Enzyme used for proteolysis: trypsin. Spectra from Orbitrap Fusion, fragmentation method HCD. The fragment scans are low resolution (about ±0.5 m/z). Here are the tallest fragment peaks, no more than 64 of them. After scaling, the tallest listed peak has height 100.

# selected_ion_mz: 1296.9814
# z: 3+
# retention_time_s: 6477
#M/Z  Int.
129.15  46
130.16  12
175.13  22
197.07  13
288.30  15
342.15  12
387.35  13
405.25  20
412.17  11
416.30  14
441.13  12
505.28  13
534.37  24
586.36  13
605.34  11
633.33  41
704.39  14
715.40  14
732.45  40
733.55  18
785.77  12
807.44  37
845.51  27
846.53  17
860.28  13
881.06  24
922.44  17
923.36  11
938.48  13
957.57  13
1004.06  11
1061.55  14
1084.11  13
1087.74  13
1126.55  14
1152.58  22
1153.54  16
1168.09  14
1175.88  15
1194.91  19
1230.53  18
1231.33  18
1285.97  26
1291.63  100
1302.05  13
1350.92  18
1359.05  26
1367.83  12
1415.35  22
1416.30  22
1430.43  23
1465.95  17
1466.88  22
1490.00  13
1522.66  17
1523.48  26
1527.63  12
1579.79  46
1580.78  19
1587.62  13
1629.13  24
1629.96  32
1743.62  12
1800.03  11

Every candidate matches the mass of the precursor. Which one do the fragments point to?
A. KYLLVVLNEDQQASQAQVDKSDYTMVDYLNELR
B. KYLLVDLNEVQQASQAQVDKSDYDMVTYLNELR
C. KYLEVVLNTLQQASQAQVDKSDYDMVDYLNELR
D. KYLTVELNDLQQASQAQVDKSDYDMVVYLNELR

Best fit: C

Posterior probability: 99%
Fragment assignments: y(1) = 175.13, y(2) = 288.30, b(3) = 405.25, b(4) = 534.37, a(5) = 605.34, b(5) = 633.33, a(6) = 704.39, b(6)-NH3 or b(12)^2 = 715.40, b(6) = 732.45, b(6) M+1 = 733.55, y(6) = 807.44, b(7) = 845.51, b(7) M+1 = 846.53, y(14)^2 = 881.06, y(7) = 922.44, y(7) M+1 = 923.36, y(18)^2 = 1087.74, y(9) = 1152.58, y(9) M+1 = 1153.54, y(21)^2 or b(22)^2 = 1230.53, y(23)^2 = 1359.05, y(24)^2 = 1415.35, y(25)^2 = 1465.95, y(26)^2 = 1522.66, y(12)-H2O = 1527.63, y(28)^2 = 1629.13